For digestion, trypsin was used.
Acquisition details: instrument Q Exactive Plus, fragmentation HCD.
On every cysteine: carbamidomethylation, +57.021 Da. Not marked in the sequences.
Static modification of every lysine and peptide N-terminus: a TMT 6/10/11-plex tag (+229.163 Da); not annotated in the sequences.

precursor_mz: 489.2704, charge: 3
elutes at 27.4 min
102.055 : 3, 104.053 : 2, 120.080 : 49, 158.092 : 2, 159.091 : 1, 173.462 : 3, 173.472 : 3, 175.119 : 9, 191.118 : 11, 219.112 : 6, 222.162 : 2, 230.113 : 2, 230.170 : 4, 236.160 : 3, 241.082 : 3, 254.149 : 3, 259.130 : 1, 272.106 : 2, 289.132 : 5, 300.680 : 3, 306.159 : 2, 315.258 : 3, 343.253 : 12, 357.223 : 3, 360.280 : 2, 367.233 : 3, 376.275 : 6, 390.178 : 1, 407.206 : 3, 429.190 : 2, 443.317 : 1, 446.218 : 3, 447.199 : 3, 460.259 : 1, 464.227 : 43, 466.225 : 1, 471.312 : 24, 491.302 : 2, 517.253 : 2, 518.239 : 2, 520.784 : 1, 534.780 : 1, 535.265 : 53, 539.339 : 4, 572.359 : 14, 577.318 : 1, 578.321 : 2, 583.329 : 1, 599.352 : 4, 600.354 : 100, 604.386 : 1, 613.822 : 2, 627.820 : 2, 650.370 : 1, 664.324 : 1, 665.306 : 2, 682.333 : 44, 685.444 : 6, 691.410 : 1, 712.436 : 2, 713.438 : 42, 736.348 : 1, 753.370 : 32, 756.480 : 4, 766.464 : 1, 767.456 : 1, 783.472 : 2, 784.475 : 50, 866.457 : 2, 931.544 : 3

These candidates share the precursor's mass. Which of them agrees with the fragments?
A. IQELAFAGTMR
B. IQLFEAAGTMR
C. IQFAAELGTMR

Selected: A, IQELAFAGTMR. Matched b and y ion counts: 14 for A, 8 for B and 7 for C.

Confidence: very high
Peak annotations: imm E at 102.055; imm M at 104.053; imm F at 120.080; y1-NH3 at 158.092; y1 at 175.119; int(AF-CO) at 191.118; int(AF) at 219.112; int(AGT) at 230.113; whole tag at 230.170; y5-H2O++ at 259.130; y2-NH3 at 289.132; y2 at 306.159; a1 at 315.258; b1 at 343.253; y3-NH3 at 390.178; y3 at 407.206; a2 at 443.317; y4-H2O at 446.218; y4-NH3 at 447.199; y4 at 464.227; b2 at 471.312; y5-H2O at 517.253; y5-NH3 at 518.239; y5 at 535.265; a3 at 572.359; b3-NH3 at 583.329; b3 at 600.354; y6-H2O at 664.324; y6-NH3 at 665.306; y6 at 682.333; a4 at 685.444; b4 at 713.438; y7-NH3 at 736.348; y7 at 753.370; a5 at 756.480; b5-H2O at 766.464; b5-NH3 at 767.456; b5 at 784.475; y8 at 866.457; b6 at 931.544